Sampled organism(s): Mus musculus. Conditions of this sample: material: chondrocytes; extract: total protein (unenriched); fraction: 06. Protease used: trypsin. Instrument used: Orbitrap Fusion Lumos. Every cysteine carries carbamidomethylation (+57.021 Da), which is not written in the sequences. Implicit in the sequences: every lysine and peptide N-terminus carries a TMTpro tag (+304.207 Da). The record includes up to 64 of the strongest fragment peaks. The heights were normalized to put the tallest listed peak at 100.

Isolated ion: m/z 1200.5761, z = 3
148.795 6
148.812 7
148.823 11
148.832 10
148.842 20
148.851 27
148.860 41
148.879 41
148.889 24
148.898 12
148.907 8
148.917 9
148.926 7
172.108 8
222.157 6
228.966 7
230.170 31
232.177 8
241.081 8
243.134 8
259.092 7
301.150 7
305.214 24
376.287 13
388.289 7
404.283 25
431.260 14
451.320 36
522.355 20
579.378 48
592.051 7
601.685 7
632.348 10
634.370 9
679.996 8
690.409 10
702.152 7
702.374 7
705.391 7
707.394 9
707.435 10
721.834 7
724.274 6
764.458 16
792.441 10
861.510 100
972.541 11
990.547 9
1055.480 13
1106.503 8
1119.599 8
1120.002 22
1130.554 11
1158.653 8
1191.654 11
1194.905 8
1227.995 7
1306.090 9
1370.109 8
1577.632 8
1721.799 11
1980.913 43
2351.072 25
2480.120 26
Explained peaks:
241.081  internal EE-H2O
243.134  internal EL
259.092  internal EE
305.214  whole tag
376.287  a1+
404.283  b1+
431.260  y6++
451.320  y1+
522.355  y2+
579.378  y3+
634.370  b3+
690.409  y4-NH3+
707.435  y4+
764.458  y5+
792.441  b5+
861.510  y6+
972.541  y7-H2O+
990.547  y7+
1055.480  b15++
1119.599  y8+
1120.002  b16++
1194.905  precursor-NH3+++
1370.109  b20++
1980.913  b14+
Hits:
1. VTEGTIREEQEECDEELEEEPGQGAK: firm
Formula: C136[13C]14H241N35[15N]4O60S | Backbone bonds with an ion: 14 of 25 | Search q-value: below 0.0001 | Protein: Band 4.1-like protein 2 (Epb41l2, O70318) | Species: Mus musculus | Measured neutral mass: 3598.706 Da